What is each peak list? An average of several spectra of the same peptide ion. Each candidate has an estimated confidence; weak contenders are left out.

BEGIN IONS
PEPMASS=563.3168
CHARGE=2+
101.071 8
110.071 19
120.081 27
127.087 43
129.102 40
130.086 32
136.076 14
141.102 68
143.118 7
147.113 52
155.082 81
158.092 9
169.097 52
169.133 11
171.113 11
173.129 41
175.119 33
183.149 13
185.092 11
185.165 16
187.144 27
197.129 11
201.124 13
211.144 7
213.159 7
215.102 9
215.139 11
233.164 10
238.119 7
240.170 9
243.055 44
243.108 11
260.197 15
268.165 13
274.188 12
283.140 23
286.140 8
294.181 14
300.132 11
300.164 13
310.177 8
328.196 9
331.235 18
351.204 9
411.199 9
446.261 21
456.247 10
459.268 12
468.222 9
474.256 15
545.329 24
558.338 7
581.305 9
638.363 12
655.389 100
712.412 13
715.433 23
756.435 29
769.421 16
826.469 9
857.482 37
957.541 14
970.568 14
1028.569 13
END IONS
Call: PANQGIVDALK
Estimated confidence: confident
Mods: none; Molecular formula: C49H84N14O16; Share of listed intensity explained: 35%; From protein: Leucine-specific-binding protein (livK, P04816)
Assigned peaks: 101.071 (immonium Q); 129.102 (y1-H2O); 130.086 (y1-NH3); 141.102 (a2); 147.113 (y1); 169.097 (b2); 260.197 (y2); 283.140 (b3); 286.140 (int VDA); 300.132 (int NQG); 331.235 (y3); 411.199 (b4); 446.261 (y4); 468.222 (b5); 545.329 (y5); 581.305 (b6); 715.433 (y7); 826.469 (y8-NH3); 957.541 (y9); 1028.569 (y10)

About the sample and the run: Material from Escherichia coli was analysed. Fragmented by HCD.